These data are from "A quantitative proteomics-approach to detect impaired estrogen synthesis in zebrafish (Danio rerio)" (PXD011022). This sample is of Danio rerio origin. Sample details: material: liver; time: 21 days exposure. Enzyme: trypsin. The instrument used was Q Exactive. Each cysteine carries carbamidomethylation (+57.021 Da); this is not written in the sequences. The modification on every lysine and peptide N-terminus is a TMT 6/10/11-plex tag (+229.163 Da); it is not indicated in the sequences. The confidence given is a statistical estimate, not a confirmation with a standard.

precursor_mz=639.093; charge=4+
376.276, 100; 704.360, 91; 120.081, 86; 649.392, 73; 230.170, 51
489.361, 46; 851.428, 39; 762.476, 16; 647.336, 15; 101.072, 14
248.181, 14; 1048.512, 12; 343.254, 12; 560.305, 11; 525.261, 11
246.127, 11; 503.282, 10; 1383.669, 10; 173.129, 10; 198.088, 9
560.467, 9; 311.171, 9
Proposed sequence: LCGSGFQSIINGAQEICLK, near certain, 99%
Bonds covered: 10 of 18 | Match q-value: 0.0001 | From protein: 3-ketoacyl-CoA thiolase, mitochondrial (acaa2, Q7ZVG1) | Residues the ladder does not order: Q7-E15
Labelled peaks:
376.28,y1
704.36,b5
120.08,F immonium
649.39,y3
230.17,tag ion
489.36,y2
851.43,b6
762.48,y4
647.34,b4
101.07,Q immonium
1048.51,b8-H2O
343.25,b1
560.31,b3
503.28,b2